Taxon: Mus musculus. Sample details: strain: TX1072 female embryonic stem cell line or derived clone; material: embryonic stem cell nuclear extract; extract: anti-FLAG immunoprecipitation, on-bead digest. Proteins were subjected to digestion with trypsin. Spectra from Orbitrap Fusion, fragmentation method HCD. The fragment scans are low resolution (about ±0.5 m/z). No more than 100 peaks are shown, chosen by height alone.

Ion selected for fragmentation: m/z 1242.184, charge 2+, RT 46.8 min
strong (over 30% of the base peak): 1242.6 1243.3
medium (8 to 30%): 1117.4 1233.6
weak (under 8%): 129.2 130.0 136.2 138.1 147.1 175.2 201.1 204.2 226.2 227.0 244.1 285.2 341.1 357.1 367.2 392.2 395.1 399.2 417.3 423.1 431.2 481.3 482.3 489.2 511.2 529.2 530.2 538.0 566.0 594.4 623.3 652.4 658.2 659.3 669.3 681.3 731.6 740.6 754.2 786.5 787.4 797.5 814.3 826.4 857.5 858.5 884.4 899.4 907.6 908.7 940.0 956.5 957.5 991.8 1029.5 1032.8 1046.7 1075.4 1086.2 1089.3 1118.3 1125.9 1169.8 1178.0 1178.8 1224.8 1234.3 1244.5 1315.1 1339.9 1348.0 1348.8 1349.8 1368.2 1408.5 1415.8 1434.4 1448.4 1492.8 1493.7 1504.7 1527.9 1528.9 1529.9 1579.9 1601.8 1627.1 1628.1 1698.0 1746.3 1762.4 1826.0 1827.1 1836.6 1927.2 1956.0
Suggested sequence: RKPVLSLLSYEQLVAQEHGTSK
Estimated probability: 99%
Next best: none
PTMs: none
Chemical formula: C110H183N31O34
Calculated mass: 2482.3544 Da
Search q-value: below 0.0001
Species: Mus musculus
Measured neutral mass: 2482.353 Da
Stretches of unproven order: R1-K2, P3-V4, S9-L13
Annotated peaks: 147.1 [y1], 392.2 [y4], 529.2 [y5], 658.2 [y6], 786.5 [y7], 857.5 [y8], 956.5 [y9], 285.2 [b2], 481.3 [b4], 594.4 [b5], 681.3 [b6], 907.6 [b8], 1527.9 [b13], 1627.1 [b14], 1698.0 [b15], 1826.0 [b16], 1046.7 [b18++], 1075.4 [b19++], 1125.9 [b20++], 511.2 [y5-H2O], 1233.6 [precursor-H2O++], 136.2 [imm(Y)], 530.2 [y5 iso1], 659.3 [y6 iso1], 858.5 [y8 iso1], 957.5 [y9 iso1], 1528.9 [b13 iso1], 1827.1 [b16 iso1]